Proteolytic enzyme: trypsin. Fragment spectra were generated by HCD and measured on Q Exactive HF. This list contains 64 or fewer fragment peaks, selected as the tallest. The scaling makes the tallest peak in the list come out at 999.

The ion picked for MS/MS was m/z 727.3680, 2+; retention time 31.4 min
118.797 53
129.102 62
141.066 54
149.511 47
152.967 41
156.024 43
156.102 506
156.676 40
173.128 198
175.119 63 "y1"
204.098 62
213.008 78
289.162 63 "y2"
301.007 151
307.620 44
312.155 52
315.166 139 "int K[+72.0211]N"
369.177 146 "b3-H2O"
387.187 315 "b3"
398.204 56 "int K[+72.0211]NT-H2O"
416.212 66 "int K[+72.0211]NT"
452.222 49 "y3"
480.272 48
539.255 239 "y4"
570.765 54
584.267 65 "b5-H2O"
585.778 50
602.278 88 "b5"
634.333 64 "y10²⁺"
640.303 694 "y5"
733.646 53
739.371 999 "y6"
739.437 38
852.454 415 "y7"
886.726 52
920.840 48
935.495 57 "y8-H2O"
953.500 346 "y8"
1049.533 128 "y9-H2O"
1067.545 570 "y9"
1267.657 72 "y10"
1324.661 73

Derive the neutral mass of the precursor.
1452.721 Da, calculated as (m/z − 1.00728) × 2.

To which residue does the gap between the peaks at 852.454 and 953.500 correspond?
The step is 101.046; threonine (T) has residue mass 101.048 and matches it.

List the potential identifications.
GEK[+72.0211]NTIVTSYNR 90%